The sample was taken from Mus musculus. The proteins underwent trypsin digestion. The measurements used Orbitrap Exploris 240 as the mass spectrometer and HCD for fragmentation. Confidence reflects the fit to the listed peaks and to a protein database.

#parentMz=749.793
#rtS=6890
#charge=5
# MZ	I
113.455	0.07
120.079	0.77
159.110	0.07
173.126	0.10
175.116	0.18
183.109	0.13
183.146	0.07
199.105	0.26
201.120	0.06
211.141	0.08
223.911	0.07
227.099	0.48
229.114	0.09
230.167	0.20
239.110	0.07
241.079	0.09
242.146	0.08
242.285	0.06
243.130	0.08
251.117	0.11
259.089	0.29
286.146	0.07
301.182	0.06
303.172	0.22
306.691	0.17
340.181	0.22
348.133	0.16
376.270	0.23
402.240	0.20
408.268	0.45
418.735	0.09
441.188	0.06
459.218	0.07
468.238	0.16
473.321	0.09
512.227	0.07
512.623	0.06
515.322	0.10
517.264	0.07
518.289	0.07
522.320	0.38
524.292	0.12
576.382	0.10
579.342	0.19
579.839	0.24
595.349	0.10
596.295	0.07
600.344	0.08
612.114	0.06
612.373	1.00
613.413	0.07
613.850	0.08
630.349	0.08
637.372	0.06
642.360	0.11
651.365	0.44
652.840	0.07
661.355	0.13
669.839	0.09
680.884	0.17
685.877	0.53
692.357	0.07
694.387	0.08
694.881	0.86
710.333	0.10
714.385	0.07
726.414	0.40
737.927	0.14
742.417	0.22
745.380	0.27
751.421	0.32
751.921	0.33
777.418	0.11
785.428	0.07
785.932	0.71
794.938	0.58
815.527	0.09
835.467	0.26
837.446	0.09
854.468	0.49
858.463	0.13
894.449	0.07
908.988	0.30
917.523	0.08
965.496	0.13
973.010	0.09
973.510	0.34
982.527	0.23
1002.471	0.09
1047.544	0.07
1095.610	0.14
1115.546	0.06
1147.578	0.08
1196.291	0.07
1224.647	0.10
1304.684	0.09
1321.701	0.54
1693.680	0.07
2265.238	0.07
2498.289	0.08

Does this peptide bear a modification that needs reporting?
Yep: a TMT 6/10/11-plex tag on the N-terminus and a TMT 6/10/11-plex tag on K1.

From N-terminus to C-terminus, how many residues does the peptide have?
Number of residues: 29.

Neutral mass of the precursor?
Result 3743.929 Da; calc: (m/z − 1.00728) × 5.

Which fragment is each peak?
175.116 y1 | 303.172 y2 | 402.240 y3 | 515.322 y4 | 612.373 y5 | 306.691 y5^2+ | 726.414 y6 | 854.468 y7 | 982.527 y8 | 1095.610 y9 | 1224.647 y10 | 1321.701 y11 | 661.355 y11^2+ | 815.527 b3 | 408.268 b3^2+ | 522.320 b5^2+ | 579.342 b6^2+ | 651.365 b8^2+ | 694.881 b9^2+ | 751.421 b10^2+ | 794.938 b11^2+ | 908.988 b13^2+ | 973.510 b14^2+ | 286.146 y2-NH3 | 595.349 y5-NH3 | 837.446 y7-NH3 | 965.496 y8-NH3 | 1304.684 y11-NH3 | 652.840 y11-NH3^2+ | 613.850 b7-H2O^2+ | 642.360 b8-H2O^2+ | 685.877 b9-H2O^2+ | 742.417 b10-H2O^2+ | 785.932 b11-H2O^2+ | 835.467 b12-H2O^2+ | 173.126 SL-CO internal | 183.109 SL-H2O internal | 183.146 LP-CO internal | 199.105 PE-CO internal | 201.120 SL internal | 211.141 LP internal | 227.099 PE internal | 229.114 LD internal | 241.079 EE-H2O internal | 242.146 LQ internal | 243.130 EL internal | 259.089 EE internal | 340.181 LPE internal | 468.238 PELQ internal | 596.295 PELQQ internal | 710.333 PELQQN internal | 120.079 F immonium | 230.167 intact tag | 579.839 b6^2+ M+1 | 751.921 b10^2+ M+1

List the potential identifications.
(tmt)-K(tmt)LDLDNSGSLSVEEFMSLPELQQNPLVQR, 99%

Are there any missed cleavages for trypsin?
1, namely after K1.

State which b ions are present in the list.
b3, b5, b6, b8, b9, b10, b11, b13 and b14.

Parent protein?
Calcineurin subunit B type 1 (Ppp3r1, Q63810), residues 29 to 57.

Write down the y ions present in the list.
y1, y2, y3, y4, y5, y6, y7, y8, y9, y10 and y11.